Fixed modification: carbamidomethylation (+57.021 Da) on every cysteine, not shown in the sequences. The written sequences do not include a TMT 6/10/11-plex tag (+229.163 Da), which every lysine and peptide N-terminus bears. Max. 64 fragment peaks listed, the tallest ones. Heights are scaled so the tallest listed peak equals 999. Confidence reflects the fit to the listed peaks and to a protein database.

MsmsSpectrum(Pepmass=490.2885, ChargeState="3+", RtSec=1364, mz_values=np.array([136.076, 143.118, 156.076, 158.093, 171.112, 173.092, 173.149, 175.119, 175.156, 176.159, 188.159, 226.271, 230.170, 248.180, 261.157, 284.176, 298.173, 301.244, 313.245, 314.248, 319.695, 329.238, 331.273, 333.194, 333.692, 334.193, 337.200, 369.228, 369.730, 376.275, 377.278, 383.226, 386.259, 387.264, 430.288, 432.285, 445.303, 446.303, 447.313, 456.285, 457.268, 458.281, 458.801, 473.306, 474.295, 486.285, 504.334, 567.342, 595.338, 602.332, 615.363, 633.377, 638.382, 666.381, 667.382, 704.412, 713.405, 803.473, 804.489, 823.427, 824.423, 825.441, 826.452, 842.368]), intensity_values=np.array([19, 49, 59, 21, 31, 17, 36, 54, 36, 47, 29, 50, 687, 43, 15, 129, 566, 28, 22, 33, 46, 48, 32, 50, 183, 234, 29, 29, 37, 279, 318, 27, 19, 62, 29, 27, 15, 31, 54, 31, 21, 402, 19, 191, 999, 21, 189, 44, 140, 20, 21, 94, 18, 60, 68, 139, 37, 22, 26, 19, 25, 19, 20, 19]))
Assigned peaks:
ion	m/z
intact tag	230.170
b3++	298.173
b2	458.281
y1	376.275
y3	504.334
b4++	333.692
b3	595.338
y5	704.412
y4	633.377
b4	666.381
y2	447.313
b1	329.238
a3	567.342
a2	430.288
a1	301.244
b5++	383.226
y4-H2O	615.363
a4	638.382
Peptide candidates: {"VEHAVAEGAK": "high, 99%"}
PTMs: only the fixed ones; Formula: C59[13C]8H111N15[15N]2O19; Monoisotopic mass: 1467.8451 Da; Share of listed intensity explained: 49%; Cleavages seen: 9 of 9; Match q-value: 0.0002; Neutral mass: 1467.844 Da

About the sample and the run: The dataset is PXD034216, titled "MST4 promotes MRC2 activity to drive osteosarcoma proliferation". The sample material stems from Homo sapiens. Sample conditions: strain: SaOS-2; material: osteosarcoma cells; tmt mix: MST4 overexpression and empty vector control, three replicates each. The proteins underwent trypsin digestion. Precursors were fragmented using HCD; instrument: Orbitrap Fusion.